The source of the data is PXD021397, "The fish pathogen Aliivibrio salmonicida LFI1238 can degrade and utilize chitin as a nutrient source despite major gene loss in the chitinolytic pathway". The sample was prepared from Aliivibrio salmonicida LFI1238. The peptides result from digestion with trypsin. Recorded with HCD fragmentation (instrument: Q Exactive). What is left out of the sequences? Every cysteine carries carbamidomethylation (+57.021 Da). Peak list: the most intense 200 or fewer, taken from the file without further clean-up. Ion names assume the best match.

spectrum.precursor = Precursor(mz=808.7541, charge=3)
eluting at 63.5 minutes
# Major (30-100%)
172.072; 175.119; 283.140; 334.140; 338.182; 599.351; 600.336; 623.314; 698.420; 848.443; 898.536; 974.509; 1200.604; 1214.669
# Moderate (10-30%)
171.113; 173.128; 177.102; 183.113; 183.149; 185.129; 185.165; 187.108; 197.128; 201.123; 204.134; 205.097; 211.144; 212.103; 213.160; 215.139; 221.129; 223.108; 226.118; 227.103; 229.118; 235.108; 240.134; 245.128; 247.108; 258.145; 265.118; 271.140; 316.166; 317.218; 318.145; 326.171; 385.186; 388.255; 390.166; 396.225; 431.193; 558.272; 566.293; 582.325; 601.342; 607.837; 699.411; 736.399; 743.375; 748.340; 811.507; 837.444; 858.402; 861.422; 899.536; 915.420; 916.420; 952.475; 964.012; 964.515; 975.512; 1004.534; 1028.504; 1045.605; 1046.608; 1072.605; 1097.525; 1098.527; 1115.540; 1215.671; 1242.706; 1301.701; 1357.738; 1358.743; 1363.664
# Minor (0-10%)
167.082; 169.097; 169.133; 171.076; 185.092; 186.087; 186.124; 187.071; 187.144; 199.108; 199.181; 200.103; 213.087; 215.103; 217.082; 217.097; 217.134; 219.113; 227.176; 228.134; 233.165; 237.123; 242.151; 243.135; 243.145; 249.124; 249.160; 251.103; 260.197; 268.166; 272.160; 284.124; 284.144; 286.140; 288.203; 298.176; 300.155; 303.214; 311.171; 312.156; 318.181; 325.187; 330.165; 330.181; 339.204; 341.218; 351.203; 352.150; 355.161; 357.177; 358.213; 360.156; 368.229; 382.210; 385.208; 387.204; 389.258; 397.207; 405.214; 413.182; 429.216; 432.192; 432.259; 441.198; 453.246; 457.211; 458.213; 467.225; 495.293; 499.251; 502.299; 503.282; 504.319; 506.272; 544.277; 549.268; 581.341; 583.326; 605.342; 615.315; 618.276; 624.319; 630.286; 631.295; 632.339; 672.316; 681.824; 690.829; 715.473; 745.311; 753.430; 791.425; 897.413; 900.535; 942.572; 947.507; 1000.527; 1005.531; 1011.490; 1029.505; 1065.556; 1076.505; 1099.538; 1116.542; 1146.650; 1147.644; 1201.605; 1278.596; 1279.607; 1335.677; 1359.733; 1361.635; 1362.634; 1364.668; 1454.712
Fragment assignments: 183.149: a2; 186.124: y2-H2O; 187.108: y2-NH3; 204.134: y2; 211.144: b2; 240.134: int. GIS-H2O; 242.151: int. ALG; 258.145: int. GIS; 283.140: int. PNA; 284.144: int. PNA M+1; 286.140: int. DGI; 311.171: int. VPN; 316.166: int. PFA; 317.218: y3; 334.140: int. FAD; 352.150: int. SYT; 358.213: b3; 382.210: int. VPNA; 388.255: y4; 389.258: y4 M+1; 396.225: int. PNAL; 431.193: int. PFAD; 432.192: int. PFAD M+1; 453.246: int. PNALG; 502.299: y5; 544.277: b5; 582.325: y6-NH3; 583.326: y6-NH3 M+1; 599.351: y6; 615.315: b6; 630.286: int. PFADAQ; 698.420: y7; 743.375: b7; 811.507: y8; 858.402: b8; 897.413: b9-H2O; 898.536: y9; 899.536: y9 M+1; 900.535: y9 M+2; 915.420: b9; 916.420: b9 M+1; 1028.504: b10; 1029.505: b10 M+1; 1045.605: y10; 1046.608: y10 M+1; 1097.525: b11-H2O; 1098.527: b11-H2O M+1; 1099.538: b11-H2O M+2; 1115.540: b11; 1116.542: b11 M+1; 1146.650: y11; 1147.644: y11 M+1; 1278.596: b12; 1279.607: b12 M+1; 1361.635: b13-H2O
Candidate: LPFADAQDGISYTFSIVPNALGK
Confidence in the match: secure, 99%
Mods: none
Molecular formula: C112H170N26O34
Theoretical neutral mass: 2423.2373 Da
Share of listed intensity explained: 32%
Source protein: Formate acetyltransferase (pflB, B6EH58)
Taxon: Aliivibrio salmonicida
Observed mass: 2423.240 Da
Order not fixed by the main ion series: L1-P2, A4-D5, G22-K23